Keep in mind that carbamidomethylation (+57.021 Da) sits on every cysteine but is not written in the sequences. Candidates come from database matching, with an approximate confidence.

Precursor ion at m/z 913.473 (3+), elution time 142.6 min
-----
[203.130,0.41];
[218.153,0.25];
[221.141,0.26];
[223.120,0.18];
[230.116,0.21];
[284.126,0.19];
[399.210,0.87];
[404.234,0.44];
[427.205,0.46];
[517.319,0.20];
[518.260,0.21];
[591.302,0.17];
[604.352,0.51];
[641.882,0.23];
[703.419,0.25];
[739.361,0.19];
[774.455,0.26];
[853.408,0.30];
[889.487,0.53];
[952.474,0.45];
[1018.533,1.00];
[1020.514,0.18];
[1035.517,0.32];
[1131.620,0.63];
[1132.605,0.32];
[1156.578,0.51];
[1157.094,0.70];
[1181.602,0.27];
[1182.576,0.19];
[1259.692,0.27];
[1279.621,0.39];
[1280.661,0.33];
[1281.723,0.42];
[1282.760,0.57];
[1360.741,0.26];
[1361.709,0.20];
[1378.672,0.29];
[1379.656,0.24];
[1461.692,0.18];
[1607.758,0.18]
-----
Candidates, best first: {"VFTPEEAVNFILSCLEDEKIQTR": 0.90}
PTMs: only the fixed ones
Molecular formula: C121H192N30O40S
Calculated mass: 2737.3633 Da
Share of listed intensity explained: 26%
Protein: Integrin-linked kinase-associated serine/threonine phosphatase 2C (ILKAP, Q9H0C8)
Stretches of unproven order: V1-L12, S13-C14, E18-K19, Q21-R23
What each peak is:
404.234 → y3
517.319 → y4
774.455 → y6
889.487 → y7
1018.533 → y8
1131.620 → y9
1378.672 → y11
1360.741 → b12

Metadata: The origin of the sample is Homo sapiens. The sample: strain: HK-2; material: cells; treatment: sodium oxalate. The protease used was trypsin. MS instrument: Q Exactive | fragmentation: HCD.